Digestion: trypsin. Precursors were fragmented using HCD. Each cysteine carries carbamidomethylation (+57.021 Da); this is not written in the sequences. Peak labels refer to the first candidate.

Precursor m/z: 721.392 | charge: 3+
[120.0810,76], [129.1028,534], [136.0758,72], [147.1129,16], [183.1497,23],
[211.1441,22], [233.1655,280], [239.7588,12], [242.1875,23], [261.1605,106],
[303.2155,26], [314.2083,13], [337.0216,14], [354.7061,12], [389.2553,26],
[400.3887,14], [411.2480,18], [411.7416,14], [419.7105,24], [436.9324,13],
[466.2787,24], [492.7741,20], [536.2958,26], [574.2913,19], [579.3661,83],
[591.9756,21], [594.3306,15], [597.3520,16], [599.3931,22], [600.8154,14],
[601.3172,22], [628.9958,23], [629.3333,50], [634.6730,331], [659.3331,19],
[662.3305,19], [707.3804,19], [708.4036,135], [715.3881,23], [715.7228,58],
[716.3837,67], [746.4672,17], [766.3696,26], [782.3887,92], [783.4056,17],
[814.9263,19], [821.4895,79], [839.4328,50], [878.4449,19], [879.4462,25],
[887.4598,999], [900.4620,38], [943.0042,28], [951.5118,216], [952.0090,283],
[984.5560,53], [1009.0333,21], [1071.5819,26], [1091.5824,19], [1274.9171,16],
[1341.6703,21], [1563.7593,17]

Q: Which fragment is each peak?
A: 147.11 is y1 +K | 303.22 is y2 +R | 466.28 is y3 +Y | 579.37 is y4 +L | 708.40 is y5 +E | 354.71 is y5++ | 821.49 is y6 +L | 411.25 is y6++ | 984.56 is y7 +Y | 492.77 is y7++ | 1071.58 is y8 +S | 536.30 is y8++ | 600.82 is y9++ +E | 1563.76 is y12 +FTD | 782.39 is y12++ | 887.46 is y14++ +PI | 591.98 is y14+++ | 951.51 is y15++ +K | 634.67 is y15+++ | 261.16 is b2 +FI | 389.26 is b3 +K | 599.39 is b5 +PI | 746.47 is b6 +F | 1091.58 is b9 +TDE | 1341.67 is b11 +SY | 129.10 is y1-H2O | 878.44 is y14-H2O++ | 943.00 is y15-NH3++ | 662.33 is b11-H2O++ | 783.41 is b13-H2O++ | 233.17 is a2 | 715.39 is parent-H2O+++ | 715.72 is parent-NH3+++ | 183.15 is int. PI-CO | 211.14 is int. PI | 242.19 is int. IK | 574.29 is int. PIFTD | 120.08 is imm F | 136.08 is imm Y | 952.01 is y15++ isotope

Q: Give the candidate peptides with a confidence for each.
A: FIKPIFTDESYLELYRK
Chance of being right: 99%
Alternative assignments: none close